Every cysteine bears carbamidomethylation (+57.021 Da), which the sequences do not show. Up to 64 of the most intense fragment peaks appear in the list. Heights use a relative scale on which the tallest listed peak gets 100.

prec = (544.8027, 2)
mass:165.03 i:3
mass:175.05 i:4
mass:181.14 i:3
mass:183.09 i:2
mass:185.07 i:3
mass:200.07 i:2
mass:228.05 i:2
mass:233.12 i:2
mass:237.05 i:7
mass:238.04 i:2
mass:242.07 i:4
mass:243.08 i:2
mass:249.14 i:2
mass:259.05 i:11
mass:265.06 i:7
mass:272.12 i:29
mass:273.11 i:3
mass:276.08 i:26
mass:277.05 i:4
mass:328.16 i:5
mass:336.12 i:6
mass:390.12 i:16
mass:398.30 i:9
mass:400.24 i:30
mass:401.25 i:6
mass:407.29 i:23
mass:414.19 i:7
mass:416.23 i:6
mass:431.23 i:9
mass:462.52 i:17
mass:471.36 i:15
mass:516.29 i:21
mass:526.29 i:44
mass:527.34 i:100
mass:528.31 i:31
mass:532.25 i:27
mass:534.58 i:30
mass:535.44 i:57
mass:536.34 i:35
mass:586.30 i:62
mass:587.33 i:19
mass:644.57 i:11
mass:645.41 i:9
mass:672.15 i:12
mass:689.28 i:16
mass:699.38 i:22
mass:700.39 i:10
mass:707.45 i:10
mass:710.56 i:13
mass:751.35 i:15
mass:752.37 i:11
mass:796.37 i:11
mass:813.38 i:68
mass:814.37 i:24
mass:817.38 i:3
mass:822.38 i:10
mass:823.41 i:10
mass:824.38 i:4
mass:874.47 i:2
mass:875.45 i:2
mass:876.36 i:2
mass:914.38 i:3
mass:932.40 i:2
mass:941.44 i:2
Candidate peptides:
1) FQNLWKPR | near certain, 99%
Molecular formula: C52H77N15O11; Theoretical neutral mass: 1087.5927 Da; Error: -1.7 ppm; Matched intensity: 47%; Backbone bonds with an ion: 7 of 7; Residues whose order the peaks leave open: none
Peak annotations: 813.38 is y6, 586.30 is y4, 535.44 is prec-H2O++, 400.24 is y3, 272.12 is y2, 276.08 is b2, 814.37 is y6 13C, 407.29 is y6++, 699.38 is y5, 587.33 is y4 13C, 390.12 is b3, 689.28 is b5, 471.36 is y7++, 796.37 is y6-NH3, 259.05 is b2-NH3, 700.39 is y5 13C, 401.25 is y3 13C, 175.05 is y1, 817.38 is b6, 914.38 is b7

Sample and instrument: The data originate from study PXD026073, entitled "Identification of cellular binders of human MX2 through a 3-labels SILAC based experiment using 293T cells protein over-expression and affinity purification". The sample was taken from Homo sapiens. Sample details: strain: 293T; material: cell lysate; extract: streptavidin affinity purification. Proteolytic enzyme: trypsin. Measured on LTQ Orbitrap Velos. Fragments were measured at unit resolution, so match them within 0.5 m/z.